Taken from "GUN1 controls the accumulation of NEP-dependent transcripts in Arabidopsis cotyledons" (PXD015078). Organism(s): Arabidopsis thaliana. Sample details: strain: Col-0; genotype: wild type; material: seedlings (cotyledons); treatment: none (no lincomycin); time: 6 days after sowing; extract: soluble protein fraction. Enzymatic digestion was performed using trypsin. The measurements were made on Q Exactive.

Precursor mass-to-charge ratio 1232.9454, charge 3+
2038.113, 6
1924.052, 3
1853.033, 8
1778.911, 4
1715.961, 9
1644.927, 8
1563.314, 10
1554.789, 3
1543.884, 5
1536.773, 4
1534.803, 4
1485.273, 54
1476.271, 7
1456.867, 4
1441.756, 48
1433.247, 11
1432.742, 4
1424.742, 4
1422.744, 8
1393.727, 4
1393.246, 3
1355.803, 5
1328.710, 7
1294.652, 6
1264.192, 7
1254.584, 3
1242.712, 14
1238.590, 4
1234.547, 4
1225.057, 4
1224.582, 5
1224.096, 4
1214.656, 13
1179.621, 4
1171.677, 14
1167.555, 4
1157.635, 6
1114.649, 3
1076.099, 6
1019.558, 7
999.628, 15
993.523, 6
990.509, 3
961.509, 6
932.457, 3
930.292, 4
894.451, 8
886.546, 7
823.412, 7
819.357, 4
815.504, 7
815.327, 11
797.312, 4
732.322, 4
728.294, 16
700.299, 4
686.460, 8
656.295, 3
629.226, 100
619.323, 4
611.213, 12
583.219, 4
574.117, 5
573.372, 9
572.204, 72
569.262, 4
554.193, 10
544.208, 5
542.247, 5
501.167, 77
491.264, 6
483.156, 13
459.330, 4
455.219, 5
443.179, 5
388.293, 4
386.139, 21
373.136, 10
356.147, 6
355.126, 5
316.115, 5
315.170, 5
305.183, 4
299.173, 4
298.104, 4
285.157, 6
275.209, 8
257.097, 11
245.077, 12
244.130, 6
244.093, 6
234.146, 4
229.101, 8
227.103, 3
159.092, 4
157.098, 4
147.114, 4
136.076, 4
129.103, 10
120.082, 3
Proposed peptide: C[Pyro-carbamidomethyl]LEDAGVSPEEVNYINAHATSTLAGDLAEINAIKK
Posterior probability: 75%
Observed mass: 3695.814 Da
What each peak is: y1 (147.114); y2 (275.209); y3 (388.293); y4 (459.330); y5 (573.372); y6 (686.460); y7 (815.504); y8 (886.546); y9 (999.628); y10 (1114.649); y11 (1171.677); y12 (1242.712); y13 (1355.803); y14 (1456.867); y15 (1543.884); y16 (1644.927); y17 (1715.961); y18 (1853.033); y19 (1924.052); y20 (2038.113); y20^2 (1019.558); y21^2 (1076.099); y22^2 (1157.635); y23^2 (1214.656); y24^2 (1264.192); y25^2 (1328.710); y26^2 (1393.246); y27^2 (1441.756); y28^2 (1485.273); y29^2 (1534.803); y30^2 (1563.314); b2 (257.097); b3 (386.139); b4 (501.167); b5 (572.204); b6 (629.226); b7 (728.294); b8 (815.327); y1-H2O (129.103); y27-H2O^2 (1432.742); y27-NH3^2 (1433.247); y28-H2O^2 (1476.271); y30-NH3^2 (1554.789); b4-H2O (483.156); b5-H2O (554.193); b6-H2O (611.213); b8-H2O (797.312); b24-H2O^2 (1254.584); a2 (229.101); a5 (544.208); a7 (700.299); GV internal (157.098); PE internal (227.103); DAG internal (244.093); GVS internal (244.130); ED internal (245.077); EDA-H2O internal (298.104); INA internal (299.173); AGVS internal (315.170); EDA internal (316.115); PEE internal (356.147); EDAG internal (373.136); SPEE internal (443.179); PEEV internal (455.219); PEEVN internal (569.262); PEEVNY internal (732.322); immonium Y (136.076)